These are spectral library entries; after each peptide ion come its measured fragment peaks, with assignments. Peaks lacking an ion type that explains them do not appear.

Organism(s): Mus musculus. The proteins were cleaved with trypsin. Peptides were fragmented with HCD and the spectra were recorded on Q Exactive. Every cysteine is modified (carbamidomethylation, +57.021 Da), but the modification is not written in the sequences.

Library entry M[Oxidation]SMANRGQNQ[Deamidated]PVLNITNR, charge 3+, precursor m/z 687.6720
175.120 102 y1
207.080 100 a2
235.076 266 b2
366.115 138 b3
390.210 220 y3
463.775 294 y8++
503.296 104 y4
503.714 109 b9++
559.231 65 b10-H2O++
568.234 217 b10++
616.759 103 b11++
617.340 421 y5
730.422 591 y6
812.932 111 y14++
829.495 177 y7
848.450 328 y15++
892.382 68 b8
913.970 262 y16++
926.544 999 y8
957.485 160 y17++
1071.473 104 b10-CH4SO
1135.469 256 b10
How sure: strong, 90%
Competing matches: M[Oxidation]SMANRGQN[Deamidated]QPVLNITNR, very weak, 5%

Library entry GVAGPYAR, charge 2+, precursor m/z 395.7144
70.066 125 imm(P)
72.082 250 imm(V)
101.072 21 int(AG-CO)
127.087 23 int(GP-CO)
129.066 47 int(AG)
129.103 999 a2
136.076 21 imm(Y)
155.082 16 int(GP)
157.098 354 b2
157.108 12 y1-H2O
175.120 64 y1
228.135 46 b3
246.157 23 y2
253.640 280 y4++
257.161 15 a4
282.152 69 y5++
285.156 13 b4
317.670 12 y6++
386.710 24 prec-H2O++
409.220 30 y3
506.273 76 y4
563.295 77 y5
634.333 75 y6
How sure: very strong, 99%

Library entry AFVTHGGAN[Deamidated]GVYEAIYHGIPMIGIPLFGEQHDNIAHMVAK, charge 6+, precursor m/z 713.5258
317.219 97 y3
358.213 34 int(PLF)
399.206 153 int(GIPM)
448.258 44 y4
457.213 41 b10++
585.321 107 y5
602.972 612 y16+++
656.355 38 y6
725.350 190 y13++
741.361 38 b8
769.441 33 y7
790.374 34 y14-NH3++
798.885 582 y14++
855.432 237 y15++
856.415 146 b25+++
883.478 82 y8
894.935 122 b17++
895.431 166 y16-NH3++
903.954 999 y16++
913.426 163 b10
923.429 307 b18++
971.463 37 b19-NH3++
979.977 619 b19++
980.477 942 y18-NH3++
998.508 46 y9
1012.484 184 b11
1094.023 309 b21++
1135.559 85 y10
1175.567 43 b12
1179.080 219 b23++
How sure: strong, 90%

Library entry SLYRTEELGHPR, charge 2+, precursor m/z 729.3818
110.071 123 imm(H)
175.120 193 y1
255.146 254 y2-NH3
272.172 530 y2
520.290 143 b4
579.345 432 y5
620.804 130 y10-NH3++
720.376 238 prec-H2O++
720.861 852 prec-NH3++
721.368 999 prec-NH3++ M+1
750.374 173 b6
879.426 206 b7
1049.517 163 b9
1186.581 458 b10
How sure: very strong, 99%

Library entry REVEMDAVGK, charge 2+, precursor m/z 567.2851
84.045 50 imm(E-H2O)
84.082 344 imm(K-NH3)
101.108 23 imm(K)
129.103 604 y1-H2O
130.087 220 y1-NH3
147.113 408 y1
186.124 247 y2-H2O
187.108 66 y2-NH3
201.124 126 int(EV-CO)
204.135 999 y2
229.119 83 int(EV)
303.203 167 y3
374.241 208 y4
385.221 21 b3
416.187 40 b7++
489.268 21 y5
514.263 96 b4
558.284 105 prec-H2O++
558.774 153 prec-NH3++
620.306 23 y6
760.331 505 b6
831.368 445 b7
902.440 237 a8
930.438 421 b8
987.460 171 b9
How sure: very strong, 99%